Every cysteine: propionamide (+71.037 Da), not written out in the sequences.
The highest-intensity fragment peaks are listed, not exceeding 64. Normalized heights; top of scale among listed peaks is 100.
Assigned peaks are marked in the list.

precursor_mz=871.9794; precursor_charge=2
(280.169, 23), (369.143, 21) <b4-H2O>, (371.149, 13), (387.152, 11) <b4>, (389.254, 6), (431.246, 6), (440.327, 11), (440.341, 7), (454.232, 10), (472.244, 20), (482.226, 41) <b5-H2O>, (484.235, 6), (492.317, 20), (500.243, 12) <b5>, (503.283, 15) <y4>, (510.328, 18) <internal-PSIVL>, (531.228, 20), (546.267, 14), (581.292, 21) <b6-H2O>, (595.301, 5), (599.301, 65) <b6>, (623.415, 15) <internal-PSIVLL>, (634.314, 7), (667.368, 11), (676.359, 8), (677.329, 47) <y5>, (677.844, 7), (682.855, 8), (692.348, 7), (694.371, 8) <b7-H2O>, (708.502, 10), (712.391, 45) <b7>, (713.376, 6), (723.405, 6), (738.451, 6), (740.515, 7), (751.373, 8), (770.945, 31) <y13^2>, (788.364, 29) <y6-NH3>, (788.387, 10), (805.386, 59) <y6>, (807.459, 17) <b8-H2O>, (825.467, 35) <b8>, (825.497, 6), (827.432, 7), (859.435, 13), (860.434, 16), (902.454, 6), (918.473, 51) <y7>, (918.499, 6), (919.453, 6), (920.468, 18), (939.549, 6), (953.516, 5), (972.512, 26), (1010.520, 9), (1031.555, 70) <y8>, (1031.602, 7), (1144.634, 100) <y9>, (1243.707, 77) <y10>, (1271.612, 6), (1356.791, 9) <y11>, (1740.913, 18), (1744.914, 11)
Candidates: {"SDPSIVLLLQCDIQK": 0.99}
Chemical formula: C76H131N19O25S
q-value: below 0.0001
From protein: Visinin-like protein 1 (VSNL1, P62760)
Position in protein: 177-191
Organism: Homo sapiens

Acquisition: The sample was taken from Homo sapiens. Conditions of this sample: material: cerebral cortex; clinical group: chronic traumatic encephalopathy; extract: sarkosyl-insoluble fraction. Enzyme: trypsin. MS instrument: timsTOF Pro.